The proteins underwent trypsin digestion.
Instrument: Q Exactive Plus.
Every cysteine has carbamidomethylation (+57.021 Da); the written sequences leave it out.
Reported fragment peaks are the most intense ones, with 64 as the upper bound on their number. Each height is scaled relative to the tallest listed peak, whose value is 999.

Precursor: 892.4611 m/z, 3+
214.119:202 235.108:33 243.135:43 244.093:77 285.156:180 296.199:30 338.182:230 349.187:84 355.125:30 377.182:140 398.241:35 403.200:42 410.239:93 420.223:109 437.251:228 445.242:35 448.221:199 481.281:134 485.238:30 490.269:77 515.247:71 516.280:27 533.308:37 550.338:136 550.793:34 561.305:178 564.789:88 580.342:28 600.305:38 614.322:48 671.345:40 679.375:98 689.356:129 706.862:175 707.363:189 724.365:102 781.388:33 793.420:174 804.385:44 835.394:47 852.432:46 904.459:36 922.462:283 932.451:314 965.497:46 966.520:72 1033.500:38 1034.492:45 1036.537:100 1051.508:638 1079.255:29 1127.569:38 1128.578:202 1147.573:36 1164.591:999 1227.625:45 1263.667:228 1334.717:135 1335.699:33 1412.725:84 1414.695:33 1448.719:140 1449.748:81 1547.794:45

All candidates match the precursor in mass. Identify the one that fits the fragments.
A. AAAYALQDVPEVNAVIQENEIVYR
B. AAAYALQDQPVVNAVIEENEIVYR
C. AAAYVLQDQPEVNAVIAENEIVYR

AAAYALQDQPVVNAVIEENEIVYR, labeled B. Matches (b and y ions) = 12 for A, 22 for B and 8 for C.

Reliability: 99%
Identified fragments: 214.119 (b3), 235.108 (internal AY), 243.135 (internal IE), 244.093 (internal QD), 285.156 (internal VNA), 296.199 (internal PVV), 338.182 (y2), 349.187 (a4), 377.182 (b4), 398.241 (internal NAVI), 410.239 (internal PVVN), 420.223 (y3-NH3), 437.251 (y3), 448.221 (b5), 481.281 (internal PVVNA), 485.238 (internal LQDQ), 533.308 (y4-NH3), 550.338 (y4), 561.305 (b6), 580.342 (internal PVVNAV), 671.345 (b7-H2O), 679.375 (y5), 689.356 (b7), 793.420 (y6), 804.385 (b8), 904.459 (y7-H2O), 922.462 (y7), 932.451 (b9), 1033.500 (y8-H2O), 1034.492 (y8-NH3), 1051.508 (y8), 1128.578 (b11), 1147.573 (y9-NH3), 1164.591 (y9), 1227.625 (b12), 1263.667 (y10), 1334.717 (y11), 1412.725 (b14), 1448.719 (y12), 1547.794 (y13)